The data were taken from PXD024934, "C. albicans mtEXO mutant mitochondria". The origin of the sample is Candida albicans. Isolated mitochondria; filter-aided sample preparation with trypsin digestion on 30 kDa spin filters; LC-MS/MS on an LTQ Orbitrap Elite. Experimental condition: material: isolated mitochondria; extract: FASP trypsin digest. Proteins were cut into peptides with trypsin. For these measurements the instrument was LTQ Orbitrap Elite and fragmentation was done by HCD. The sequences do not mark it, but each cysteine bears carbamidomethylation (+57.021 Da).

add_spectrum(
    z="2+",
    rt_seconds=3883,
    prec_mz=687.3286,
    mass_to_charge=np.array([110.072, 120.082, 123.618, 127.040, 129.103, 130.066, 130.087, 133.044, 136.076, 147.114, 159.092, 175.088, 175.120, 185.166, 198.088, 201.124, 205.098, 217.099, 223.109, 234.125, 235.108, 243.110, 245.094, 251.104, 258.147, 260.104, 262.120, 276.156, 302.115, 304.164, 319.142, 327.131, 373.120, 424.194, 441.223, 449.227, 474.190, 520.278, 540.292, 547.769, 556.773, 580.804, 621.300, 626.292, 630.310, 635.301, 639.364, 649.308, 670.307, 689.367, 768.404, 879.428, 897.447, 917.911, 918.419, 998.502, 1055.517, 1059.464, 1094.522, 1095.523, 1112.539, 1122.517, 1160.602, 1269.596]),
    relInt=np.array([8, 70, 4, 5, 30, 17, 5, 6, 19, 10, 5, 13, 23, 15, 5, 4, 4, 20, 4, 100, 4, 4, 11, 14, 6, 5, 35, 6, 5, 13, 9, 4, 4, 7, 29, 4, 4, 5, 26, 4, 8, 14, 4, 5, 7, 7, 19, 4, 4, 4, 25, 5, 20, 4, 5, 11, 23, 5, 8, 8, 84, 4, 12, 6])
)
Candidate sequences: {"KWAYETFGDEK": 0.90}
Modifications: none
Elemental formula: C64H88N14O20
Calculated monoisotopic mass: 1372.6299 Da
Error: +9.3 ppm
Matched intensity: 18%
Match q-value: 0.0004
Organism: Candida albicans
Precursor neutral mass: 1372.643 Da
Explained peaks: {"imm F": 120.082, "y1-H2O+": 129.103, "y1-NH3+": 130.087, "imm Y": 136.076, "y1+": 147.114, "imm W": 159.092, "y2-H2O+": 258.147, "y2+": 276.156, "y9+": 1059.464}